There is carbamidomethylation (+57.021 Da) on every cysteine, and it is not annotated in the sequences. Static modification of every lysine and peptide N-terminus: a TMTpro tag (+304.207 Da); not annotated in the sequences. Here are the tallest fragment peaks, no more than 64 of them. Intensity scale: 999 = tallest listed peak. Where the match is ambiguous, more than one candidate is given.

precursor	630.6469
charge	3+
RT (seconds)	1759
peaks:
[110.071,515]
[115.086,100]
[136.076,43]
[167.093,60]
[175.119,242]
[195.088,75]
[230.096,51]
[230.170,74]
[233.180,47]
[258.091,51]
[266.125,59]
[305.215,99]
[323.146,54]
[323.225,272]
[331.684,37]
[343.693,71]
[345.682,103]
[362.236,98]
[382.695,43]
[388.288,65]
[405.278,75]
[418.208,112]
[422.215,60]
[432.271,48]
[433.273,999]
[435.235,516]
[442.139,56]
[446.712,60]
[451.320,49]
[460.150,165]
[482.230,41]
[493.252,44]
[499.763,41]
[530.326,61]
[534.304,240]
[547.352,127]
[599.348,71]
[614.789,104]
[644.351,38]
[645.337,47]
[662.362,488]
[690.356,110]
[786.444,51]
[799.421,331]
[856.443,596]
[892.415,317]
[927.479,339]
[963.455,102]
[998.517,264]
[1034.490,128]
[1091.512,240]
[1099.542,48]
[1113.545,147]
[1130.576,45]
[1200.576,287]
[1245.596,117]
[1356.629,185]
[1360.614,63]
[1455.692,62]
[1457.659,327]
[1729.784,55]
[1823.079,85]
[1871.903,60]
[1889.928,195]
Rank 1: GAPCSDAAGHQVPYR
Assignment confidence: 99%
Modifications: only the fixed ones
Calculated mass: 1888.9175 Da
Error: +0.7 ppm
Share of listed intensity explained: 82%
Bonds covered: 13 of 14
Source protein: Di-N-acetylchitobiase (Ctbs, Q01460)
Location: 263-277
Neutral mass: 1888.919 Da
Residues the ladder does not order: P13-Y14
Peak identities: [(433.273, "b2"), (856.443, "y7"), (435.235, "y3"), (110.071, "Imm-H"), (662.362, "y5"), (927.479, "y8"), (799.421, "y6"), (1457.659, "y13"), (892.415, "b6"), (1200.576, "y11"), (998.517, "y9"), (175.119, "y1"), (534.304, "y4"), (1091.512, "b9"), (1889.928, "precursor"), (1356.629, "b11"), (460.150, "PCSD internal"), (1113.545, "y10"), (1034.490, "b8"), (418.208, "y3-NH3"), (690.356, "b4"), (614.789, "b10²⁺"), (963.455, "b7"), (305.215, "intact tag"), (362.236, "b1"), (405.278, "a2"), (195.088, "GH internal"), (1360.614, "y12"), (1455.692, "b12"), (530.326, "b3"), (167.093, "GH-CO internal"), (422.215, "GHQV internal"), (266.125, "HQ internal"), (323.146, "GHQ internal"), (230.096, "PC-CO internal"), (258.091, "PC internal"), (645.337, "y5-NH3"), (136.076, "Imm-Y"), (499.763, "y9²⁺"), (331.684, "y5²⁺")]

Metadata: Sample: Rattus norvegicus. Recorded for this sample: material: hippocampus; time: young adult (8 weeks old at start); tmt mix: ethanol gavage and water gavage rats; fraction: 16. The digesting enzyme was trypsin. Data were collected on Q Exactive HF.